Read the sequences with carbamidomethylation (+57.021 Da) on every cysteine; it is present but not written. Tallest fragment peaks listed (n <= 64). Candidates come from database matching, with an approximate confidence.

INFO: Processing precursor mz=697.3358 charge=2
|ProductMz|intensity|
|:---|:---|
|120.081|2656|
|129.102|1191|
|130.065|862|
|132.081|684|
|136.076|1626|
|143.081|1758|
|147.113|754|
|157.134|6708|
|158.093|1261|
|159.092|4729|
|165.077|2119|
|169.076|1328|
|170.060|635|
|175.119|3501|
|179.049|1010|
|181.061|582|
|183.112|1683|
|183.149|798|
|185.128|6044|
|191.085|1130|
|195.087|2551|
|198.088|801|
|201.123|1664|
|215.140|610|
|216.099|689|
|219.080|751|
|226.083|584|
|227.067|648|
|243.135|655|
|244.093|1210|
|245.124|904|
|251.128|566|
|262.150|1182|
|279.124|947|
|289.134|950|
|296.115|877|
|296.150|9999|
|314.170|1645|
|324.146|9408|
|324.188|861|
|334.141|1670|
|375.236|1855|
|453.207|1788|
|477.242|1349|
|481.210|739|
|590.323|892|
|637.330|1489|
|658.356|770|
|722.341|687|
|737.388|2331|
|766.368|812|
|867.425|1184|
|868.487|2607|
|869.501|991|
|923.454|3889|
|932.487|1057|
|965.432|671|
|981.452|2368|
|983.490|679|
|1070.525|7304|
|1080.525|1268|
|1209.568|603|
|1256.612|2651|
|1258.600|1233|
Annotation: 120.081 is imm(F), 158.093 is y1-NH3, 159.092 is imm(W), 175.119 is y1, 183.112 is internal-IS-H2O, 198.088 is internal-SQ-H2O, 201.123 is internal-IS, 216.099 is internal-SQ, 245.124 is y2-NH3, 262.150 is y2, 296.150 is a2, 324.146 is b2, 334.141 is internal-FGE, 453.207 is b3-H2O, 477.242 is y4, 481.210 is internal-FGEF, 590.323 is y5, 737.388 is y6, 923.454 is y8, 1070.525 is y9, 1256.612 is y10
Candidate peptides: {"HWFGEFISQSR": 0.99}
Mods: none; Formula: C65H88N18O17; Precursor mass error: -0.3 ppm; Cleavages seen: 8 of 10; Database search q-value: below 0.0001; Protein: JmjC domain-containing protein (PMI0883, B4EVF7); Taxon: Proteus mirabilis
Looks chimeric with: ALEVNTEFDLSR/2 at m/z 697.35, with 185.128 is b2, 314.170 is b3, 375.236 is y3, 637.330 is y5, 766.368 is y6, 867.425 is y7, 1080.525 is y9, 1209.568 is y10

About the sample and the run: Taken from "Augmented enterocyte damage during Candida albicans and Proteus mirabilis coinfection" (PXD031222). The study covers Candida albicans and Proteus mirabilis HI4320. Sample conditions: strain: HI4320; medium: KBM cell culture medium; treatment: none (unconditioned medium); time: 5 h. The sample was digested using trypsin. Instrument: Q Exactive HF.